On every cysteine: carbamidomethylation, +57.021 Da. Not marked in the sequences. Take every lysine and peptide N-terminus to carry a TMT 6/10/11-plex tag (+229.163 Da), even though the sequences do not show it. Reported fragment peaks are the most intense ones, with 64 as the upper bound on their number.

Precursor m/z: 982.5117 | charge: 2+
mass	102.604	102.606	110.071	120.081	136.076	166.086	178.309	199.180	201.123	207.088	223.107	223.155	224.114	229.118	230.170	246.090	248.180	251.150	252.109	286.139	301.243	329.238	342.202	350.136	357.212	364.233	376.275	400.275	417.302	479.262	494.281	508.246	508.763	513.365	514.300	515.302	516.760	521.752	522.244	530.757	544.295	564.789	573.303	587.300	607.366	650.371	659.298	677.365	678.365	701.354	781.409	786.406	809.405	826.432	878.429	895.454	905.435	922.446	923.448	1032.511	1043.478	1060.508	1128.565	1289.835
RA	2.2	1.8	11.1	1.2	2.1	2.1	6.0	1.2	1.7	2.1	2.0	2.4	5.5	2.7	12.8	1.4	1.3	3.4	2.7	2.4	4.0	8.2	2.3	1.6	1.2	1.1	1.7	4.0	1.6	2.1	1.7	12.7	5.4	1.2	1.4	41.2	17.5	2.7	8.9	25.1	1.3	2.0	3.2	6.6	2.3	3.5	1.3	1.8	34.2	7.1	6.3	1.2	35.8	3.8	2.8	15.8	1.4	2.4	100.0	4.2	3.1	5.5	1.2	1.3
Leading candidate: VADYMNHLIDIGVAGF
Conf.: secure
Molecular formula: C87[13C]4H139N20[15N]O25S | Error: +0.6 ppm | Intensity explained: 74% | Measured neutral mass: 1963.009 Da
Labelled peaks:
m/z 166.09: y1
m/z 223.11: y2
m/z 329.24: b1
m/z 400.28: b2
m/z 515.30: b3
m/z 678.37: b4
m/z 809.41: b5
m/z 923.45: b6
m/z 1060.51: b7
m/z 587.30: b8++
m/z 701.35: b10++
m/z 786.41: b12++
m/z 905.44: b6-H2O
m/z 1043.48: b7-NH3
m/z 301.24: a1
m/z 650.37: a4
m/z 781.41: a5
m/z 895.45: a6
m/z 1032.51: a7
m/z 201.12: internal ID-CO
m/z 223.16: internal HL-CO
m/z 224.11: internal NH-CO
m/z 229.12: internal ID
m/z 246.09: internal MN
m/z 251.15: internal HL
m/z 252.11: internal NH
m/z 286.14: internal DIG
m/z 342.20: internal LID
m/z 350.14: internal ADY
m/z 364.23: internal HLI
m/z 479.26: internal HLID
m/z 110.07: imm H
m/z 120.08: imm F
m/z 136.08: imm Y
m/z 230.17: intact tag

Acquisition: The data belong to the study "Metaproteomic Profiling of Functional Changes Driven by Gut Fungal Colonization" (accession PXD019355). The sample was sourced from Mus musculus. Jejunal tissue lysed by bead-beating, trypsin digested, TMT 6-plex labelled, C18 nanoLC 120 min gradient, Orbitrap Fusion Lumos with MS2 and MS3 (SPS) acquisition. The sample: material: jejunal tissue. Protease for the digest: trypsin. Fragmentation was carried out by HCD, with Orbitrap Fusion Lumos as the instrument.